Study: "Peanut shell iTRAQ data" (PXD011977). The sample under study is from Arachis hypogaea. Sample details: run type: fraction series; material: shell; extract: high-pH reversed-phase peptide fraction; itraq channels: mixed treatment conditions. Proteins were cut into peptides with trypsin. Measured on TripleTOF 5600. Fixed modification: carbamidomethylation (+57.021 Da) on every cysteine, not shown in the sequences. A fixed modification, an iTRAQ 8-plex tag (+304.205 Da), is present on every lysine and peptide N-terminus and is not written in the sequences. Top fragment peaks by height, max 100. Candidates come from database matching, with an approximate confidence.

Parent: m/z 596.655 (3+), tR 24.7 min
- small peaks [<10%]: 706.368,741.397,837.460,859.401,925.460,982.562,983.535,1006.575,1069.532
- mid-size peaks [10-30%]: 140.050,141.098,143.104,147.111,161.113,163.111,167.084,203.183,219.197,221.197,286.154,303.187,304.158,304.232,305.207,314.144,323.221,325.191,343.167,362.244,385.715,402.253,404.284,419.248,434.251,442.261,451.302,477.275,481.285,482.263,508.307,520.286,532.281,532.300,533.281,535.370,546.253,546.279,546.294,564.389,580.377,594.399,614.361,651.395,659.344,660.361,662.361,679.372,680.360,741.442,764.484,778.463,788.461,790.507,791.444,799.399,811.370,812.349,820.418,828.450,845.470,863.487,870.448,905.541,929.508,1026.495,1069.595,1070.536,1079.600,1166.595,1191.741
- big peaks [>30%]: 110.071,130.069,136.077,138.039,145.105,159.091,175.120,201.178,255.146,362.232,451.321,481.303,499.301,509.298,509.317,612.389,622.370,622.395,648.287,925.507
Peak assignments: y1 +R 175.12, y3 +VQ 402.25, y4 +P 499.30, y5 +I 612.39, y7 +SE 828.45, y8 +P 925.51, y11 +PSG 1166.60, b1 +G 362.23, b2 +F 509.30, b3 +L 622.40, b6 +PSG 863.49, y2-NH3 286.15, y4-H2O 481.29, y4-NH3 482.26, b5-H2O 788.46, b6-H2O 845.47, a2 481.30, a3 594.40
Ranking:
1) GFLPSGPSEIPVQR (0.99)
Modified residues: only the fixed ones
Calculated monoisotopic mass: 1786.9884 Da
Matched intensity: 30%
Backbone bonds with an ion: 9 of 13
Precursor neutral mass: 1786.943 Da